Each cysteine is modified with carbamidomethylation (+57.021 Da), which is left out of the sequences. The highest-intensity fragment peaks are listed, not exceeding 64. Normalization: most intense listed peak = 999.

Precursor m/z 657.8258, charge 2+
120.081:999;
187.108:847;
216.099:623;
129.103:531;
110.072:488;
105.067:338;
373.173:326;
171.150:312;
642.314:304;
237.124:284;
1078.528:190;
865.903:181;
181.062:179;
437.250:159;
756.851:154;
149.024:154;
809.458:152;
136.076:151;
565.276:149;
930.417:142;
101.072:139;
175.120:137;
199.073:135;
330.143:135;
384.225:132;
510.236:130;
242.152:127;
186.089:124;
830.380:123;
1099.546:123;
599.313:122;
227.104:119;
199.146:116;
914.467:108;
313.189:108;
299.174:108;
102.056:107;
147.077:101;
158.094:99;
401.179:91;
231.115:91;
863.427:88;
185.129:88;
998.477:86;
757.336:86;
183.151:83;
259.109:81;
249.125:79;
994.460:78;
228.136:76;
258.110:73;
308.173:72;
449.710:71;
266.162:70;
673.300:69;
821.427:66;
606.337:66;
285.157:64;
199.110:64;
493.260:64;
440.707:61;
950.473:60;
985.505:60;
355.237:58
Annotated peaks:
mz,ion
237.124,y2 +FA
914.467,y8
985.505,y9 +A
493.260,y9²⁺
1099.546,y10 +N
216.099,b2 +SQ
330.143,b3 +N
401.179,b4 +A
821.427,b8
1078.528,b10 +QE
199.073,b2-NH3
242.152,ALG internal
299.174,NAL internal
308.173,LGH internal
101.072,Imm-Q
102.056,Imm-E
110.072,Imm-H
120.081,Imm-F
Putative IDs: {"SQNALGHLQEFA": "60%", "something else": "40%"}
Precursor neutral mass: 1313.637 Da

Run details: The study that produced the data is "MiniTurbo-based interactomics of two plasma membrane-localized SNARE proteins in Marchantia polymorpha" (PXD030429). The analysed material came from Marchantia polymorpha. The proteins were cleaved with trypsin. Note that the data were acquired on Q Exactive with HCD fragmentation.